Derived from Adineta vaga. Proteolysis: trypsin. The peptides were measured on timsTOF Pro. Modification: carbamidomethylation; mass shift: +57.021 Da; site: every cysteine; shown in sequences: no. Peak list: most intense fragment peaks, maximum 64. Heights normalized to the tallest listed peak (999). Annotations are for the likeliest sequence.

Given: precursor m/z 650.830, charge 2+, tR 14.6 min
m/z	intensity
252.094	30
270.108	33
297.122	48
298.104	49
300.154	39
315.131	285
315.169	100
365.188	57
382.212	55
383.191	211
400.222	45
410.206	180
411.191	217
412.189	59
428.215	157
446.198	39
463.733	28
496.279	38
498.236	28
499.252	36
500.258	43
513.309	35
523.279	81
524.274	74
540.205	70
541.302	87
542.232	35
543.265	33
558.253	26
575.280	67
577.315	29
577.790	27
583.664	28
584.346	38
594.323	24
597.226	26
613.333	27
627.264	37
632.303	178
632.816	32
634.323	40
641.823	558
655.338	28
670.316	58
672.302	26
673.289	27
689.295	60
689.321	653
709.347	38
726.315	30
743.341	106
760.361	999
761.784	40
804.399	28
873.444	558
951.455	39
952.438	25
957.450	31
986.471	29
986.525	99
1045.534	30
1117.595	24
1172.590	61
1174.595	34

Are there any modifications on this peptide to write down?
None to report.

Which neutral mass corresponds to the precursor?
That works out to 1299.645 Da: (m/z − 1.00728) × 2.

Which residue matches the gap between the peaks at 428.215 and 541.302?
Gap of 113.087 observed, consistent with residue mass 113.084 for leucine or isoleucine (L/I).

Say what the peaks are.
575.280 y5; 632.303 y6; 689.321 y7; 760.361 y8; 873.444 y9; 986.525 y10; 1172.590 y12; 315.131 b3; 428.215 b4; 541.302 b5; 315.169 y3-NH3; 558.253 y5-NH3; 672.302 y7-NH3; 743.341 y8-NH3; 577.790 y12-H2O^2+; 297.122 b3-H2O; 298.104 b3-NH3; 410.206 b4-H2O; 411.191 b4-NH3; 524.274 b5-NH3; 594.323 b6-H2O; 709.347 b8-NH3; 951.455 b10-H2O; 952.438 b10-NH3; 400.222 a4; 641.823 precursor-H2O^2+; 300.154 internal-GEI

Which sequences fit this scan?
QGEILAGGNEQGK
Assignment confidence: 0.99

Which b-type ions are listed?
b3, b4 and b5.

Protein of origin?
Uncharacterized protein (XAT740_LOCUS26723, A0A815AMK3, Adineta ricciae), residues 473 to 485.